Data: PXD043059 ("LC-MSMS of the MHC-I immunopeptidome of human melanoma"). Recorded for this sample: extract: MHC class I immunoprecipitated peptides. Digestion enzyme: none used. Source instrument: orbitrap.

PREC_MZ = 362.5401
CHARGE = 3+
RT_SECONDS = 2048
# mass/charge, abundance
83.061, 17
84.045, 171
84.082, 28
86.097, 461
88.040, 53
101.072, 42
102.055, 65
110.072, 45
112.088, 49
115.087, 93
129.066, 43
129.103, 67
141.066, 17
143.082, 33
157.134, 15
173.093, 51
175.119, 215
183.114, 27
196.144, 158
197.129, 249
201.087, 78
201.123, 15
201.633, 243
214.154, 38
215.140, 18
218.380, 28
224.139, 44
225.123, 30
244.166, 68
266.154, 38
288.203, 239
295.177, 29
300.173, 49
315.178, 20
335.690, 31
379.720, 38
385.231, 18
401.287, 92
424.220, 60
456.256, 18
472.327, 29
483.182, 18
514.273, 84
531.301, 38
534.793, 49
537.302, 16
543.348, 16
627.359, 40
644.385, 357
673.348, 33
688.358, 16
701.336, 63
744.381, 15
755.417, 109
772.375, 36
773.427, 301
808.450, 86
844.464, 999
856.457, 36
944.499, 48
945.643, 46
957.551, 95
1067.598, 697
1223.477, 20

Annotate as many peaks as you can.
y1 +R at 175.119; y3++ +AR at 201.633; y4 +E at 531.301; y4++ at 266.154; y5 +I at 644.385; y6 +E at 773.427; y7 +A at 844.464; y8 +L at 957.551; b8++ at 456.256; y3-NH3 at 385.231; y4-NH3 at 514.273; y5-NH3 at 627.359; y6-H2O at 755.417; b2-H2O at 224.139; b2-NH3 at 225.123; b3-H2O at 295.177; b4-H2O at 424.220; b5-H2O at 537.302; a1 at 101.072; a2 at 214.154; internal AE-CO at 173.093; internal AE at 201.087; immonium E-H2O at 84.045; immonium L/I at 86.097; immonium E at 102.055; immonium R-NH3 at 112.088

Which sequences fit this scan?
QLAEIEARR, 99%

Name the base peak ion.
m/z 844.464 is y7: the last 7 residues (AEIEARR), charge 1+.